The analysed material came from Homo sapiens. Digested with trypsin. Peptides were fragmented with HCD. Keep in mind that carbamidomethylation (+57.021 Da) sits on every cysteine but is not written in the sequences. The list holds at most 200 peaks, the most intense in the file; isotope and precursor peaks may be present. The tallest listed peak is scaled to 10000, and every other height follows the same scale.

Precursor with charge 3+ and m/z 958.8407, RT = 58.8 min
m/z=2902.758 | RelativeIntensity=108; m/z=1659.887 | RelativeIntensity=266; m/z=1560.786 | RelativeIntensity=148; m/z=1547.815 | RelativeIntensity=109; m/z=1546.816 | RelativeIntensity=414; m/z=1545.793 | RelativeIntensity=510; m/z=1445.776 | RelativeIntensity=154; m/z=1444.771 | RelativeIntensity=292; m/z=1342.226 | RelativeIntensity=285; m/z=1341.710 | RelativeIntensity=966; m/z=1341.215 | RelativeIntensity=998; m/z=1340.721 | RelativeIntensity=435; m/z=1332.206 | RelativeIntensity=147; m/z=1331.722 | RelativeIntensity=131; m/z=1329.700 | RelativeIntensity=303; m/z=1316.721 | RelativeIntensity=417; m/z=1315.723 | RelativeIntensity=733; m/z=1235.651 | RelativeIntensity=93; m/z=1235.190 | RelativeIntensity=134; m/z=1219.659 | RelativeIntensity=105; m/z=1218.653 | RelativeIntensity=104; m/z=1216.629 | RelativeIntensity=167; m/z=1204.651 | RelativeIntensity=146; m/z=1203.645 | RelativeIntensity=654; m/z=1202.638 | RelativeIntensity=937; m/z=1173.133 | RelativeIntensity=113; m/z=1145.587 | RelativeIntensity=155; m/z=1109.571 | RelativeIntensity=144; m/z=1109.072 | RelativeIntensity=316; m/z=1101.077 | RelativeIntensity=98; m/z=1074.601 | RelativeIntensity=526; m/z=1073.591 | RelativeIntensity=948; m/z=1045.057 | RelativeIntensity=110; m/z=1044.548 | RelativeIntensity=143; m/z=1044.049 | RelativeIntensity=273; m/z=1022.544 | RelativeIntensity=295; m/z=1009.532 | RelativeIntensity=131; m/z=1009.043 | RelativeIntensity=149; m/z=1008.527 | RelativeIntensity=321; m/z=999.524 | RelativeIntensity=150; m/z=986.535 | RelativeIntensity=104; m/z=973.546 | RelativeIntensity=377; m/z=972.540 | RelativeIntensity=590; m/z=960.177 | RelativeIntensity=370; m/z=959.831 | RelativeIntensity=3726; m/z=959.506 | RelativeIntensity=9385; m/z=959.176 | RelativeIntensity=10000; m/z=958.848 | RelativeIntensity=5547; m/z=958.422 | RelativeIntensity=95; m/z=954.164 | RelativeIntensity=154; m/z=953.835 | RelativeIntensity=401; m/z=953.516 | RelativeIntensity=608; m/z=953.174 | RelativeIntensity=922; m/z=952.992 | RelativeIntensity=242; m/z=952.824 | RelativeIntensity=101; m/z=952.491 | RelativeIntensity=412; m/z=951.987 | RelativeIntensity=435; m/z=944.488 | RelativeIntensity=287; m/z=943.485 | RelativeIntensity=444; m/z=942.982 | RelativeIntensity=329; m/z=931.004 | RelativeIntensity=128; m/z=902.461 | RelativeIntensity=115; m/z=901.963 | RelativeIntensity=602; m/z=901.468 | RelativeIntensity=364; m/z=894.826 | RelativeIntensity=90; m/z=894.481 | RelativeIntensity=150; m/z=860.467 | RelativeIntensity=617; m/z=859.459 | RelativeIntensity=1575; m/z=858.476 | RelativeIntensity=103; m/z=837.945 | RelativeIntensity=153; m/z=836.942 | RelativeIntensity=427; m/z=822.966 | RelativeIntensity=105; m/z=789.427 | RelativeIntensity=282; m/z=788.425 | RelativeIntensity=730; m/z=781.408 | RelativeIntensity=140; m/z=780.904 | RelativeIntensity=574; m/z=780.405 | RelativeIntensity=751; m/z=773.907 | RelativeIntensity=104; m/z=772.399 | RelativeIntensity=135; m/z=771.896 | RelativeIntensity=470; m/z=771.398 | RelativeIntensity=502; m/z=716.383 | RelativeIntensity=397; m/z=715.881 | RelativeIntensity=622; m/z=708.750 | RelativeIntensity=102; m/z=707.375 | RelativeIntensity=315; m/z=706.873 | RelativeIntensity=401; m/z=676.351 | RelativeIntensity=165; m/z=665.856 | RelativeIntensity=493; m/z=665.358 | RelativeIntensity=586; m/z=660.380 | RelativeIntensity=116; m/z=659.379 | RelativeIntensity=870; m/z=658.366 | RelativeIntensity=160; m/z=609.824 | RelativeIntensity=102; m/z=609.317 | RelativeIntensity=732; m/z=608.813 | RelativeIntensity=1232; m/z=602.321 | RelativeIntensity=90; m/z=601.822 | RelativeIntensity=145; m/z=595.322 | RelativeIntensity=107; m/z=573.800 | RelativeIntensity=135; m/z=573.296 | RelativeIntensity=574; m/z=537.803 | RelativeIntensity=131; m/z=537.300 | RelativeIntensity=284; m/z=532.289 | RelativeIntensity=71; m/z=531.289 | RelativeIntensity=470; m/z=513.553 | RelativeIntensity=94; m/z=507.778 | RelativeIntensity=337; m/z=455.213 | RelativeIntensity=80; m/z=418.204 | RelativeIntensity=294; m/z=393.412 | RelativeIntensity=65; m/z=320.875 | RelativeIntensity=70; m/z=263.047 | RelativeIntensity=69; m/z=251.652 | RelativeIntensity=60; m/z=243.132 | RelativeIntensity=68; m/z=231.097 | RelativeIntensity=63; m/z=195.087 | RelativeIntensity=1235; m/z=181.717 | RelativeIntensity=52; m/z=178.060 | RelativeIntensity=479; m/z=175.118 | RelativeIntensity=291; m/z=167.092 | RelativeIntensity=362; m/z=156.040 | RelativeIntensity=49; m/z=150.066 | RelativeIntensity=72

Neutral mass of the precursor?
The neutral mass is 2873.500 Da, from (m/z − 1.00728) × 3.

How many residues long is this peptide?
It contains 25 residues.

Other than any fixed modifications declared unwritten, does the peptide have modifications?
None to report.

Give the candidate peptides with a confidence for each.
{"GHPDRLPLQMALTELETLAEKLNER": "secure, 99%"}

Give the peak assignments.
a2 (167.092); y1 (175.118); b2 (195.087); int TE (231.097); int EL (243.132); y3 (418.204); b9(2+) (507.778); y4 (531.289); y4 isotope (532.289); y9(2+) (537.300); y9(2+) isotope (537.803); b10(2+) (573.296); b10(2+) isotope (573.800); y10(2+) (601.822); y10(2+) isotope (602.321); b11(2+) (608.813); b11(2+) isotope (609.317); b11(2+) 2nd isotope (609.824); y11(2+) (658.366); y5 (659.379); y5 isotope (660.380); b12(2+) (665.358); b12(2+) isotope (665.856); b6 (676.351); b13-18(2+) (706.873); b13-18(2+) isotope (707.375); b13(2+) (715.881); b13(2+) isotope (716.383); y6-17 (771.398); y6-17 isotope (772.399); b14(2+) (780.405); b14(2+) isotope (780.904); b14(2+) 2nd isotope (781.408); y6 (788.425); y6 isotope (789.427); b15(2+) (836.942); y7 (859.459); y7 isotope (860.467); b16(2+) (901.468); b16(2+) isotope (901.963); b16(2+) 2nd isotope (902.461); b17-18(2+) (942.982); b17-17(2+) (943.485); b17(2+) (951.987); b17(2+) isotope (952.491); b17(2+) 2nd isotope (952.992); precursor-17(3+) (953.174); precursor-17(3+) isotope (953.516); y8 (972.540); y8 isotope (973.546); b18-18(2+) (999.524); b18(2+) (1008.527); b19(2+) (1044.049); b19(2+) isotope (1044.548); b19(2+) 2nd isotope (1045.057); y9 (1073.591); y9 isotope (1074.601); b10 (1145.587); y10 (1202.638); y10 isotope (1203.645); y10 2nd isotope (1204.651); b11 (1216.629); y11 (1315.723); y11 isotope (1316.721); b12 (1329.700); y23-18(2+) (1331.722); y23-17(2+) (1332.206); y23(2+) (1340.721); y23(2+) isotope (1341.215); y23(2+) 2nd isotope (1341.710); y12 (1444.771); y12 isotope (1445.776); y13 (1545.793)

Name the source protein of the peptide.
Rho guanine nucleotide exchange factor 10 (ARHGEF10, O15013), residues 584 to 608.

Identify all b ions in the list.
b2, b6, b9, b10, b11, b12, b13, b14, b15, b16, b17, b18 and b19.